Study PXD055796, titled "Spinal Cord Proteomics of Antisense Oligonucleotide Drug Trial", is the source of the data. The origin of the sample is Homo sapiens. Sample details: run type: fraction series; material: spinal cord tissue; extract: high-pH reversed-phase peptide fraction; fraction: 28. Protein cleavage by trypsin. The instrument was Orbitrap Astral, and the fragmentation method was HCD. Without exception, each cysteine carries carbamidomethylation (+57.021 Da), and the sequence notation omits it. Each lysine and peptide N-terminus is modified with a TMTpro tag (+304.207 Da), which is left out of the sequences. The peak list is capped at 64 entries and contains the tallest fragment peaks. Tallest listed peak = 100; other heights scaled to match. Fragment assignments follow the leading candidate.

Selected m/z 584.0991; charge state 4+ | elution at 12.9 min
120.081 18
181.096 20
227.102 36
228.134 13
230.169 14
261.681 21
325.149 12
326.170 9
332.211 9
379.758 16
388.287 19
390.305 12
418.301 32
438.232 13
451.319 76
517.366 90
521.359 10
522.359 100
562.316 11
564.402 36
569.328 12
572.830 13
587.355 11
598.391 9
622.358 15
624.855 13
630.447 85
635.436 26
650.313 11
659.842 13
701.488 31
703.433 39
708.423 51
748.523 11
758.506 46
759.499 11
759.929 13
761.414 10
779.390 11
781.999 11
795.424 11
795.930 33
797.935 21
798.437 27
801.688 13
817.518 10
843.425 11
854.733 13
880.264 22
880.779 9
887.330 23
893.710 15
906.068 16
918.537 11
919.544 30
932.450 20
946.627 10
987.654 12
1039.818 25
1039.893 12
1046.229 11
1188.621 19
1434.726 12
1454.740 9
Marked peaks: 522.36 -> y2 | 517.37 -> b2 | 630.45 -> b3 | 451.32 -> y1 | 708.42 -> y11++ | 758.51 -> b5 | 227.10 -> internal-PE | 418.30 -> b1 | 701.49 -> b4 | 635.44 -> y3 | 261.68 -> y2++ | 390.31 -> a1 | 918.54 -> b6 | 748.52 -> y4 | 946.63 -> y6 | 326.17 -> internal-PEV
Call: IVLAGCPEVSGPTLLAK (confident)
Monoisotopic mass: 2332.3685 Da | Precursor mass error: -0.5 ppm | Cleavages seen: 11 of 16 | From protein: Trans-3-hydroxy-L-proline dehydratase (L3HYPDH, Q96EM0) | Protein positions: 34-50 | Organism: Homo sapiens | Neutral mass: 2332.367 Da